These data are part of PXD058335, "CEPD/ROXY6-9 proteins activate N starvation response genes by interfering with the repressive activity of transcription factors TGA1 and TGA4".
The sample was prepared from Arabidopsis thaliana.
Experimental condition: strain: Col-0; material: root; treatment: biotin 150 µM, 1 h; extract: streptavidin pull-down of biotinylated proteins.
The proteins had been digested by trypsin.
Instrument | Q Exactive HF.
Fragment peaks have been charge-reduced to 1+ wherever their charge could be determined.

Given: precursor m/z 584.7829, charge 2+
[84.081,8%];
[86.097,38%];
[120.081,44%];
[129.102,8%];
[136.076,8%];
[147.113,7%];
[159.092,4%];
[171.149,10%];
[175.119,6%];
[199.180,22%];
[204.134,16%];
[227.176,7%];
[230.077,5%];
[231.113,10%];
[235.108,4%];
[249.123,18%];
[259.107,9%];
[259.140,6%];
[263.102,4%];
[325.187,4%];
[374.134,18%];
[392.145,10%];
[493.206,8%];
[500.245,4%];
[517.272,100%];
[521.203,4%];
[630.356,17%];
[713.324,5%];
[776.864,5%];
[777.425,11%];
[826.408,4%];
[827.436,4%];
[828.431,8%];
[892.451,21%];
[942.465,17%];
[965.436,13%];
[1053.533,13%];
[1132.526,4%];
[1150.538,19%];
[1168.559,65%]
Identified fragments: 147.113 = y1 +K, 204.134 = y2 +G, 713.324 = y6, 826.408 = y7 +L, 1053.533 = y10 +GGL, 230.077 = b3 +DGG, 828.431 = b8, 965.436 = b9 +D(+21.98), 129.102 = y1-H2O, 1168.559 = p, 84.081 = imm K-NH3, 86.097 = imm L/I
Hits:
- DGGLLMQLDGK + a sodium ion in place of a proton (+21.982 Da) (site open) 0.90
Apparently also in the isolation window: EFDFLPGSTR, 2+, precursor 584.79. Ions: 175.119 = y1, 392.145 = b3, 517.272 = y5, 630.356 = y6, 777.425 = y7, 892.451 = y8